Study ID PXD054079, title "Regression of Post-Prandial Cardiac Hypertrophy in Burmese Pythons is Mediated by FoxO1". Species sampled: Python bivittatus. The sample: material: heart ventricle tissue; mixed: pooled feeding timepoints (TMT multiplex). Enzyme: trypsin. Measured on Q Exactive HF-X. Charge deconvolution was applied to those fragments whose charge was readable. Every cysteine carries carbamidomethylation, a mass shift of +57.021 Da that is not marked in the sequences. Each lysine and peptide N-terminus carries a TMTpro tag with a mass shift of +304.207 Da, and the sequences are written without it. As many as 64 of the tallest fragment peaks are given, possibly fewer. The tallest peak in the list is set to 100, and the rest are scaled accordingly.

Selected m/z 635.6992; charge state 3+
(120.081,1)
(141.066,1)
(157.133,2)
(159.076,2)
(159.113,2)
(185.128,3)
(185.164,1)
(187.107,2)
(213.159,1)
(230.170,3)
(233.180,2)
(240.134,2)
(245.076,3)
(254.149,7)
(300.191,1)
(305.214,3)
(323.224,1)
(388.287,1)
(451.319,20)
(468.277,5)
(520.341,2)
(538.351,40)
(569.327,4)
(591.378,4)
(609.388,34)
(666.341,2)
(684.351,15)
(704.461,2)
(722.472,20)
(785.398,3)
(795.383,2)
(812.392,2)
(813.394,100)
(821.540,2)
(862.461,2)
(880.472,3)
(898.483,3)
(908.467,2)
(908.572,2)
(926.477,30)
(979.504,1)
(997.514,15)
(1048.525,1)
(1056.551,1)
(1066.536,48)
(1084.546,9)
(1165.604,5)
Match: YTDEIASVLASK
P(correct): 99%
Alternatives: none found
Modifications: only the fixed ones; Calculated mass: 1904.0752 Da; Precursor mass error: +0.3 ppm; Intensity explained: 94%; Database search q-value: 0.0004; Source protein: Xaa-Pro dipeptidase (PEPD, A0A9F2W7T5); Taxon: Python bivittatus; Precursor neutral mass: 1904.076 Da
Peak labels:
141.07 → AS-H2O internal
157.13 → IA-CO internal
159.08 → AS internal
159.11 → SV-CO internal
185.13 → IA internal
185.16 → VL-CO internal
187.11 → SV internal
213.16 → VL internal
245.08 → DE internal
300.19 → SVL internal
305.21 → cleaved tag
451.32 → y1
468.28 → b1
520.34 → y2-H2O
538.35 → y2
569.33 → b2
591.38 → y3-H2O
609.39 → y3
666.34 → b3-H2O
684.35 → b3
704.46 → y4-H2O
722.47 → y4
785.40 → a4
795.38 → b4-H2O
813.39 → b4
821.54 → y5
898.48 → a5
908.47 → b5-H2O
908.57 → y6
926.48 → b5
979.50 → b6-H2O
997.51 → b6
1056.55 → a7
1066.54 → b7-H2O
1084.55 → b7
1165.60 → b8-H2O